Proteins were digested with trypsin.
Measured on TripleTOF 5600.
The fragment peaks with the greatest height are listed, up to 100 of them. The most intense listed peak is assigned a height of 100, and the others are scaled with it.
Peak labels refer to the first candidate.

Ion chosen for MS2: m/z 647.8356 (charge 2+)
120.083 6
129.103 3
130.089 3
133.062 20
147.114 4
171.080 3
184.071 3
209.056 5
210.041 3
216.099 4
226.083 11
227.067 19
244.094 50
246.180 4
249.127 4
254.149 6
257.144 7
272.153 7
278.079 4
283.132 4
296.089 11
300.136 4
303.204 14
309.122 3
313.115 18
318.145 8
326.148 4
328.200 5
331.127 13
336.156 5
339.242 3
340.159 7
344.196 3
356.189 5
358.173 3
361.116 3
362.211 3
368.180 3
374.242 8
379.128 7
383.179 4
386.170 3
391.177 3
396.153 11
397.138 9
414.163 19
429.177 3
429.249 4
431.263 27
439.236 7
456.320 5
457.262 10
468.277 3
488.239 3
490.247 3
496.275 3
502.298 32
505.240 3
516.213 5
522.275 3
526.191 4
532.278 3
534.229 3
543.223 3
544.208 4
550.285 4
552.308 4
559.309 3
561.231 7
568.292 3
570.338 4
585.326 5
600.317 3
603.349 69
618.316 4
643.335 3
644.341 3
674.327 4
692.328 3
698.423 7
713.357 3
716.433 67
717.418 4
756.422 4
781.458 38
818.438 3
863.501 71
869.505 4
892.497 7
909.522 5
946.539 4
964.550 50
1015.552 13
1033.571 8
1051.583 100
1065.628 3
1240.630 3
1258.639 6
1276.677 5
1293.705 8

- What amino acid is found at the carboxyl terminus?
  Lysine, K.

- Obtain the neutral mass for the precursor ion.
  1293.657 Da, obtained as 2 × (m/z − 1.00728).

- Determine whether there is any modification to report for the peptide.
  No, none to report.

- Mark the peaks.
  1051.58 → y11
863.50 → y9
603.35 → y7
716.43 → y8
964.55 → y10
244.09 → b2
502.30 → y6
431.26 → y5
227.07 → b2-NH3
414.16 → b4-H2O
313.12 → b3-H2O
303.20 → y3
331.13 → b3
226.08 → b2-H2O
1033.57 → y11-H2O
318.15 → internal STF-H2O
374.24 → y4
698.42 → y8-H2O
561.23 → b5-H2O
120.08 → imm(F)
336.16 → internal STF
246.18 → y2
946.54 → y10-H2O
216.10 → a2
147.11 → y1
344.20 → internal TFL-H2O
129.10 → y1-H2O
692.33 → b6
362.21 → internal TFL

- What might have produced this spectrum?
  DQSTFLTAGAGVK, 99%

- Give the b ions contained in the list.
  b2, b3 and b6.

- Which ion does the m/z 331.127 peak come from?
  For m/z 331.127, the assignment is b3: the first 3 residues (DQS), charge 1+.

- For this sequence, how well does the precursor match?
  Against the calculated m/z of 647.8355, the error is +0.1 ppm.

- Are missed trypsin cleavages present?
  It has none.